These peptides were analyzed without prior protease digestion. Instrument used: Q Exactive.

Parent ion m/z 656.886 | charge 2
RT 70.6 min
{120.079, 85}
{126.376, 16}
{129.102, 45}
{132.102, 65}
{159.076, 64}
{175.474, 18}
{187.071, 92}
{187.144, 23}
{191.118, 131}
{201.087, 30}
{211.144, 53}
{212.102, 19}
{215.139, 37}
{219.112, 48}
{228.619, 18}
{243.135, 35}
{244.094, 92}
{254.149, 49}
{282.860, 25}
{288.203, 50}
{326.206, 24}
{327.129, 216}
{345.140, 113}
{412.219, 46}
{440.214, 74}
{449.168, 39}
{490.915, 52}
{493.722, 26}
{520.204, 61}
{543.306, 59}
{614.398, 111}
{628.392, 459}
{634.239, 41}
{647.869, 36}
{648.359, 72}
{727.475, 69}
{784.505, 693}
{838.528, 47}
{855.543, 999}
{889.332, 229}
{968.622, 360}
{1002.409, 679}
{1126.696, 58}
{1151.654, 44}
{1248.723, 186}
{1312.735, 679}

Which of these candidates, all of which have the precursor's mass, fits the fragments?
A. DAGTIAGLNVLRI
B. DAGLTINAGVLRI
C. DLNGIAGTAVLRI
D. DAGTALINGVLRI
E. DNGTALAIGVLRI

Choose A, DAGTIAGLNVLRI.

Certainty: 0.99
Labelled peaks:
ion	m/z
y1	132.102
y2	288.203
y5	614.398
y6	727.475
y7	784.505
y8	855.543
y9	968.622
y11	1126.696
b2	187.071
b3	244.094
b4	345.140
b4-H2O	327.129
b5-H2O	440.214
a2	159.076
parent-H2O++	647.869
internal-TI-CO	187.144
internal-TI	215.139